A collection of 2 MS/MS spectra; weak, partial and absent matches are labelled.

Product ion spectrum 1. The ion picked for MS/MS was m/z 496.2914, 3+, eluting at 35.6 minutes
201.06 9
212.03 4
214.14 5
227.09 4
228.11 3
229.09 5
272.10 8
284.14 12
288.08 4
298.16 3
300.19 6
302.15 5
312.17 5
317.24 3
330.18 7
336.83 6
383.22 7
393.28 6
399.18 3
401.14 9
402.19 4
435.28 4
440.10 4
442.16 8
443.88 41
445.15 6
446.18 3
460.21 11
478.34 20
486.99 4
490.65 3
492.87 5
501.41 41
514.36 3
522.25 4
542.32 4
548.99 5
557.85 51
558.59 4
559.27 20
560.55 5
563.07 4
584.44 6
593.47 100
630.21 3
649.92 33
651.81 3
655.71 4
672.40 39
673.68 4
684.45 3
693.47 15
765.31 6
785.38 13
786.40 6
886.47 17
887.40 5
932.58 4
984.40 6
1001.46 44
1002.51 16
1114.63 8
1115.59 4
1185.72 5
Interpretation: TSIAIDTIINQK[Methyl]R
Confidence: fairly confident
Competing matches: none close
Formula: C64H115N19O21
Cleavages seen: 11 of 12
Identified fragments: 284.14: b3-H2O, 302.15: b3, 317.24: y2, 393.28: y6 2+, 399.18: b8-H2O 2+, 443.88: y7 2+, 445.15: y3, 501.41: y8 2+, 557.85: y9 2+, 559.27: y4, 593.47: y10 2+, 649.92: y11 2+, 672.40: y5, 693.47: y12 2+, 785.38: y6, 786.40: y6 M+1, 886.47: y7, 887.40: y7 M+1, 1001.46: y8, 1002.51: y8 M+1, 1114.63: y9, 1115.59: y9 M+1, 1185.72: y10

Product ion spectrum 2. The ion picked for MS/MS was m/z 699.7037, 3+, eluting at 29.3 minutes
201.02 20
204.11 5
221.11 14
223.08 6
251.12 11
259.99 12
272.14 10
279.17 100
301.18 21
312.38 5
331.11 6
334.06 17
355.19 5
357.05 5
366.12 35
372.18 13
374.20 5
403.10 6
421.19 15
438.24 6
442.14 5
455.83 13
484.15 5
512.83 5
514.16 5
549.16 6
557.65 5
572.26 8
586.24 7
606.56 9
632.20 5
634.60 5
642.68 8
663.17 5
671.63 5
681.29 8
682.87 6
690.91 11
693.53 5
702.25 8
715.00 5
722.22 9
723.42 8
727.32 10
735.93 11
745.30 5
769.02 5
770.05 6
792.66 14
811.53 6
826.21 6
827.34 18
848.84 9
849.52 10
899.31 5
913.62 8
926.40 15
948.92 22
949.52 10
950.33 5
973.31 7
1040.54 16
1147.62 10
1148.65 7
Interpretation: AEAELLQQQK[Methyl]ELAQEQAR
Confidence: leaning
Competing matches: AEAELLQQQKE[Methyl]LAQEQAR, doubtful; AEAELLQQQKELAQE[Methyl]QAR, doubtful
These differ only in where the modification sits.
Identified fragments, assuming the first: 201.02: b2, 272.14: b3, 374.20: y3, 514.16: b5, 702.25: y6, 735.93: y12 2+, 792.66: y13 2+, 848.84: y14 2+, 913.62: y15 2+, 926.40: b16 2+ or y8-H2O, 948.92: y16 2+

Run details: Sample origin: Homo sapiens. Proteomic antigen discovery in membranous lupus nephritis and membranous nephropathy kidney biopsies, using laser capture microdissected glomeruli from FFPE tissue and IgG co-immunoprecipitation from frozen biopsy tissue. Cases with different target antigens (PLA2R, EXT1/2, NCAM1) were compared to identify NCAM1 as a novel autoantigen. Peptides were produced with trypsin as the protease. The peptides were measured on Orbitrap Fusion Lumos. Fragment m/z values are accurate only to about 0.5.